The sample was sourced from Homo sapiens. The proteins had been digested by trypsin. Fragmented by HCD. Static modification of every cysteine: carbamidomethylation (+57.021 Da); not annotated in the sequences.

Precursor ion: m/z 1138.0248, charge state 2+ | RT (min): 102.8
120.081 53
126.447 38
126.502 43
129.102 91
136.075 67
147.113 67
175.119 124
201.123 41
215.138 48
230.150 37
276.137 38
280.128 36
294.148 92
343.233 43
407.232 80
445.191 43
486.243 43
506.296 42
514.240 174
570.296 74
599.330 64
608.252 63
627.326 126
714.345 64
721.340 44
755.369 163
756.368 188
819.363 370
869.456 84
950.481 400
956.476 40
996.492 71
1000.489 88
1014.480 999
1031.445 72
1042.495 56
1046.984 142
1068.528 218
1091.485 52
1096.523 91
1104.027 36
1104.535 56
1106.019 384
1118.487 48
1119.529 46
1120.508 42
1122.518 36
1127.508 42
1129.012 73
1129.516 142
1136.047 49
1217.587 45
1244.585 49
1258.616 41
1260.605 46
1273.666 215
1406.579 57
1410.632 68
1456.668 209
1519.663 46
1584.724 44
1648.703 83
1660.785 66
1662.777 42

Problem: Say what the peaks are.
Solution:
* 175.119 = y1
* 819.363 = y7
* 1031.445 = y9
* 1118.487 = y10
* 1406.579 = y13
* 1519.663 = y14
* 1648.703 = y15
* 1046.984 = y19++
* 280.128 = b3
* 514.240 = b5
* 627.326 = b6
* 756.368 = b7
* 869.456 = b8
* 956.476 = b9
* 1244.585 = b12
* 1456.668 = b14
* 755.369 = y7-CH4SO
* 486.243 = a5
* 599.330 = a6
* 1106.019 = prec-CH4SO++
* 1129.012 = prec-H2O++
* 1129.516 = prec-NH3++

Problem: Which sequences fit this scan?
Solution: [Gln->pyro-Glu]-QAPPHIELSNSSPDPM[Oxidation]AEAER [99%]

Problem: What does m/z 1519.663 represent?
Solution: m/z 1519.663 is due to y14, that is, the last 14 residues (LSNSSPDPMAEAER), charge 1+.